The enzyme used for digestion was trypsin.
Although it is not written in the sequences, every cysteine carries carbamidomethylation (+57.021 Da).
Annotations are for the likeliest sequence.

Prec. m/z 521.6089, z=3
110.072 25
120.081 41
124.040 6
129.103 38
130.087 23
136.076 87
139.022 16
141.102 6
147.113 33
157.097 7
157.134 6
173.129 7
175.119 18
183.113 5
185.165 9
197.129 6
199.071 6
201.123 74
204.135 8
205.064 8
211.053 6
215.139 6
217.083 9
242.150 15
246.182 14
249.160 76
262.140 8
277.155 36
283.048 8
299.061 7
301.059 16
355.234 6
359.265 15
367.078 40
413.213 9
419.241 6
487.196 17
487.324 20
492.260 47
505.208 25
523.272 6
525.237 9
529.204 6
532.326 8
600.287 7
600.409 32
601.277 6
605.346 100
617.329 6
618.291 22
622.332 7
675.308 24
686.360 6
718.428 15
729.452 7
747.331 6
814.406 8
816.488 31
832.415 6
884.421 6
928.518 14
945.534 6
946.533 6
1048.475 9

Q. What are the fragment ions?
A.
147.113,y1 +K
246.182,y2 +V
359.265,y3 +I
487.324,y4 +Q
600.409,y5 +I
729.452,y6 +E
816.488,y7 +S
945.534,y8 +E
505.208,b4
618.291,b5 +I
747.331,b6 +E
129.103,y1-18
130.087,y1-17
487.196,b4-18
600.287,b5-18
355.234,IQI internal
946.533,y8 isotope

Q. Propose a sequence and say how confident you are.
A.
#1 KECSIESEIQIVK: 99%